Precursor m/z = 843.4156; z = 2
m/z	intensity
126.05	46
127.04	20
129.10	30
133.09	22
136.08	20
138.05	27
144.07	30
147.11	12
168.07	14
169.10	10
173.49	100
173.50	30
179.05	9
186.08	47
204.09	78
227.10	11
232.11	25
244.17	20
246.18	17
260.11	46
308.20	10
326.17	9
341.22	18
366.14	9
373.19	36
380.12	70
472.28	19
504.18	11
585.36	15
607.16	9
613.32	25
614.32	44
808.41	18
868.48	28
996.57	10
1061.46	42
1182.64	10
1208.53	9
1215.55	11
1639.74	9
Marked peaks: y1 +K 147.11; y2 +V 246.18; y4 +PE 472.28; y5 +I 585.36; y8 +PAD 868.48; y9 +K 996.57; y10 +W 1182.64; b2 +MQ 260.11; b4 +ED 504.18; y1-H2O 129.10; a2 232.11
Sequences that fit: {"MQEDWKPADIPEVK": "firm"}
Modifications: none
Molecular formula: C75H116N18O24S
Theoretical neutral mass: 1684.8131 Da
Precursor mass error: +2.1 ppm
Explained intensity: 22%
Backbone bonds with an ion: 8 of 13
Precursor neutral mass: 1684.817 Da
Order not fixed by the main ion series: M1-Q2, E3-D4, P7-D9, P11-E12

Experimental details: Proteolysis was carried out with trypsin. Instrument: Orbitrap Fusion, HCD.